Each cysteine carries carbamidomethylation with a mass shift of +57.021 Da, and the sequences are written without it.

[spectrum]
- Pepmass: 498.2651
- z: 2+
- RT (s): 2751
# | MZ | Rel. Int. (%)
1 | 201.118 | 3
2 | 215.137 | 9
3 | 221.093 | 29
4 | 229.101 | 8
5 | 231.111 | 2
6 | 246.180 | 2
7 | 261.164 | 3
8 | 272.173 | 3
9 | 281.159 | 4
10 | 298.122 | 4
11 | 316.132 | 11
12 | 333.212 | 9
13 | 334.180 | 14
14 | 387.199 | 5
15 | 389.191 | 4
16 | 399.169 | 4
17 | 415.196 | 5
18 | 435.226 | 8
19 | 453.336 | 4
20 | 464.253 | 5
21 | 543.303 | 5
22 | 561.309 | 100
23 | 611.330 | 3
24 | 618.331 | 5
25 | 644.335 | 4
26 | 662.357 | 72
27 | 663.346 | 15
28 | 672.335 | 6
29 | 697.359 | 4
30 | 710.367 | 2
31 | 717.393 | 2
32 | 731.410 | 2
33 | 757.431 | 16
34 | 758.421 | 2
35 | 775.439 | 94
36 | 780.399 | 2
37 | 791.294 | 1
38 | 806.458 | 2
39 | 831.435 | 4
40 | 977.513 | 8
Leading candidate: GYLTPMSVK (0.99)
Modifications: none | Chemical formula: C45H74N10O13S | Calculated mass: 994.5158 Da | Mass error: -0.1 ppm | Backbone bonds with an ion: 6 of 8 | Precursor neutral mass: 994.516 Da | Residues the ladder does not order: G1-Y2, V8-K9
Fragment annotation: 561.309 -> y_5, 775.439 -> y_7, 662.357 -> y_6, 221.093 -> b_2, 757.431 -> y_7-H2O, 334.180 -> b_3, 316.132 -> int. PMS, 333.212 -> y_3, 215.137 -> int. LT, 435.226 -> b_4, 229.101 -> int. PM, 543.303 -> y_5-H2O, 464.253 -> y_4, 281.159 -> y_5²⁺, 298.122 -> int. PMS-H2O, 644.335 -> y_6-H2O, 758.421 -> y_7-NH3, 246.180 -> y_2

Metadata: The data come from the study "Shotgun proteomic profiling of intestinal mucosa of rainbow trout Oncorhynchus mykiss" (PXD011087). The specimen is from Oncorhynchus mykiss. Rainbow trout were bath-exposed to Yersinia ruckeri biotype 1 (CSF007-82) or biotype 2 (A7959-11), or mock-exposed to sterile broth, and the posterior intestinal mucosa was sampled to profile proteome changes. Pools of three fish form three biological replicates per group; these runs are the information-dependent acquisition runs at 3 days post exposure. Proteolysis was carried out with trypsin. MS used: TripleTOF 5600.